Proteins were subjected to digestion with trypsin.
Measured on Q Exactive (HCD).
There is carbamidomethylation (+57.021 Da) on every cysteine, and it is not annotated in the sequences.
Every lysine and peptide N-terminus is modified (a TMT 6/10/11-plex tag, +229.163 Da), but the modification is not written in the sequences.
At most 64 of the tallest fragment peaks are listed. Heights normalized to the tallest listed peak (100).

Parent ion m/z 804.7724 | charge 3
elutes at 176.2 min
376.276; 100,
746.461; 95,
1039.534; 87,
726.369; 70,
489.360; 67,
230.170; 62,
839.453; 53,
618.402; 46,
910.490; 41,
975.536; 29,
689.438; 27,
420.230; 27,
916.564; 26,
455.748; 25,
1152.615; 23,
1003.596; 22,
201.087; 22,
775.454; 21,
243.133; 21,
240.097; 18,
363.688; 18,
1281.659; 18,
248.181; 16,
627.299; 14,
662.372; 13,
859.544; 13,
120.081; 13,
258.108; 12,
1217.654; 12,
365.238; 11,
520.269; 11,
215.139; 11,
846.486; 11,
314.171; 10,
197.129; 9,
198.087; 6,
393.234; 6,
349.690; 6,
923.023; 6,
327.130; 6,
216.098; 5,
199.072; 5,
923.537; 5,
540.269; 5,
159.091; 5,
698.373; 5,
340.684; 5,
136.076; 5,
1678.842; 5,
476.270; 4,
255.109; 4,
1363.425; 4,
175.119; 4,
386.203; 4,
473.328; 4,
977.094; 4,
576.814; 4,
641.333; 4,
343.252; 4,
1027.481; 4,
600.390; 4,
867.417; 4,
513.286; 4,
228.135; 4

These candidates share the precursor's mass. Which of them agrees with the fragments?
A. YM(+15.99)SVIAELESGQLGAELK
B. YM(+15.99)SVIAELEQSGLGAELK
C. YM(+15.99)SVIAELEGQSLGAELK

B = YM(+15.99)SVIAELEQSGLGAELK.

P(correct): 0.99
Fragment annotation:
ion	m/z
imm(Y)	136.076
int. QS-H2O	198.087
int. AE	201.087
int. EL-CO	215.139
int. QS	216.098
int. GLG	228.135
tag ion	230.170
int. EQ-H2O	240.097
int. EL	243.133
int. EQ	258.108
int. IAE	314.171
a1	365.238
y1	376.276
int. QSGL	386.203
b1	393.234
b2-CH4SO	476.270
y2	489.360
b2	540.269
y3-H2O	600.390
y3	618.402
b3	627.299
b4-CH4SO	662.372
y4	689.438
a4	698.373
b4	726.369
y5	746.461
b5-CH4SO	775.454
b5	839.453
b6-CH4SO	846.486
y6	859.544
b6	910.490
y7	916.564
b7-CH4SO	975.536
y8	1003.596
b7	1039.534
b8	1152.615
b9-CH4SO	1217.654
b9	1281.659